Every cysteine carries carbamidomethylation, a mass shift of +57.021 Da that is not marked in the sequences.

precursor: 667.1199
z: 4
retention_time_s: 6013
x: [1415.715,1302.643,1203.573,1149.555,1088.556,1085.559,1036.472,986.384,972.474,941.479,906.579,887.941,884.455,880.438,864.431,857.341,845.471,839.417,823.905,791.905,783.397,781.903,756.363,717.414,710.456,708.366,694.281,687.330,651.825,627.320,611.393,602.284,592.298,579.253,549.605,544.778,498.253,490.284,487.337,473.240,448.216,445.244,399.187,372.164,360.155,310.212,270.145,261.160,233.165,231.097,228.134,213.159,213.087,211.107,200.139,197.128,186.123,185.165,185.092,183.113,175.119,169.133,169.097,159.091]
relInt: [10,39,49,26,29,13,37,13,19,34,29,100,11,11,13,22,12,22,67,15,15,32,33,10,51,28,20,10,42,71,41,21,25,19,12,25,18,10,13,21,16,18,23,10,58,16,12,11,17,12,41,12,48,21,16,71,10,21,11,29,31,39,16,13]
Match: KVAIAAGVPVIPATEVLGDDM[Oxidation]DAIRK (fairly confident)
Elemental formula: C117H201N31O37S
Monoisotopic mass: 2664.4520 Da
Precursor mass error: -0.6 ppm
Explained intensity: 27%
Bond coverage: 8 of 25
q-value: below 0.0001
Protein's organism: Ruegeria pomeroyi
Order not fixed by the main ion series: K1-G7, P9-V10, P12-V16, G18-D19, D20-D22, A23-K26
Assignments: y3-NH3++ = 200.139, b5-H2O++ = 233.165, internal PAT = 270.145, internal PVI = 310.212, internal PATE = 399.187, y4+ = 487.337, internal PATEV = 498.253, y15+++ = 549.605, b7+ = 611.393, b8+ = 710.456, y15-CH4SO++ = 791.905, y15++ = 823.905, y7+ = 864.431, y16++ = 880.438, b10+ = 906.579, y9-CH4SO+ = 972.474, y9+ = 1036.472, y10-CH4SO+ = 1085.559, y10+ = 1149.555
Further peaks fit a co-eluting peptide: INPDFIVDFGKEPNGPSR, charge 3, m/z 668.00; its peaks: y1+ = 175.119, b2+ = 228.134, y6+ = 627.320, y7+ = 756.363, y8+ = 884.455, y9+ = 941.479, y11+ = 1203.573, y12+ = 1302.643

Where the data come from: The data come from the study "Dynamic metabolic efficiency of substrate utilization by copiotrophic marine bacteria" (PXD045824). The study's record names Alteromonas macleodii and Ruegeria pomeroyi DSS-3. Conditions of this sample: strain: DSS-3; material: cells; medium: glucose + acetate. enzyme=trypsin. For these measurements the instrument was Orbitrap Fusion.